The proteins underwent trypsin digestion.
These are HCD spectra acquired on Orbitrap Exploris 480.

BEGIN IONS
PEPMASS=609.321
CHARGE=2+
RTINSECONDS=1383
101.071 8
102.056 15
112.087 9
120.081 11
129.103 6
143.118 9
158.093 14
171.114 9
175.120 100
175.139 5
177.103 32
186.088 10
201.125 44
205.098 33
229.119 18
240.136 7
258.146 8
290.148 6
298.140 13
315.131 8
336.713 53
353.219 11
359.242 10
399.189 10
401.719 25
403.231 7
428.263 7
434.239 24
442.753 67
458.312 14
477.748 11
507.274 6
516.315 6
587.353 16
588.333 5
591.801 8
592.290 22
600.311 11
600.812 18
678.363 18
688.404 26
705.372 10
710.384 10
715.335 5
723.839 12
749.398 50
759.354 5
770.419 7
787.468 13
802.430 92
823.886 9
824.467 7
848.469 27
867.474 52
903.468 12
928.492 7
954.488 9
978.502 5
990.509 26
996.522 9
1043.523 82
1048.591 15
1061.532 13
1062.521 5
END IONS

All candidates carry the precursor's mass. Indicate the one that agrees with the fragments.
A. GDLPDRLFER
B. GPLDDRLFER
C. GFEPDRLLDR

Option C: GFEPDRLLDR. A count of matched b and y ions gives 2 for A, 2 for B and 10 for C.

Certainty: 99%
Assigned peaks: E immonium 102.056, R-NH3 immonium 112.087, F immonium 120.081, y1-NH3 158.093, y1 175.120, a2 177.103, internal LD-CO 201.125, b2 205.098, internal LD 229.119, y2 290.148, y5^2 336.713, y3 403.231, y7-NH3^2 434.239, y7^2 442.753, y8^2 507.274, y4 516.315, p-H2O^2 600.311, p-NH3^2 600.812, internal PDRLLD 710.384, y6-NH3 770.419, y7-NH3 867.474, b8 928.492, y8-NH3 996.522, b9 1043.523
Probable second peptide in the scan: NAEIDKRQDFNDAQVTEVLAR [z=4] - b2 186.088, b3 315.131, y3 359.242, y4 458.312, y5 587.353, y6 688.404, y7 787.468